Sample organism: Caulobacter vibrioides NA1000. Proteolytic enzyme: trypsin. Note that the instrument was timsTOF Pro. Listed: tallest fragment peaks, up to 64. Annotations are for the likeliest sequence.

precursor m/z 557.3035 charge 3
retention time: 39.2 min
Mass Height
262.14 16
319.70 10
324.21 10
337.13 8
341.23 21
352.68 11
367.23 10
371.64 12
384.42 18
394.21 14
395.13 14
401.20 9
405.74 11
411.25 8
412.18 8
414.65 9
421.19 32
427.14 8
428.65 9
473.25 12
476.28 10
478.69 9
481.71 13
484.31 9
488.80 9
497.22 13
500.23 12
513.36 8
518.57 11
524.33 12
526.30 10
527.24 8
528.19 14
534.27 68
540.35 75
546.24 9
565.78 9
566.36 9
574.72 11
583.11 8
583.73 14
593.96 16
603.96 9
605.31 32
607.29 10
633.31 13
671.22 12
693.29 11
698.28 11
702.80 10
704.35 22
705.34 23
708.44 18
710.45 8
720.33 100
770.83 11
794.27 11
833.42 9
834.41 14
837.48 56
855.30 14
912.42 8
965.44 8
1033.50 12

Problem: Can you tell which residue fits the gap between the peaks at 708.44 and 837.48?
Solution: The gap equals 129.04 and corresponds to glutamate (E), which has a residue mass of 129.04.

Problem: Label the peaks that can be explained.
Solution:
421.19	y3 +MDR
534.27	y4 +L
605.31	y5 +A
720.33	y6 +D
833.42	y7 +L
1033.50	y9 +AE
565.78	y10++ +P
540.35	b5
708.44	b7 +PA
837.48	b8 +E

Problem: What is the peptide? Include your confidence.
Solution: IKLANPAELDALMDR - 99%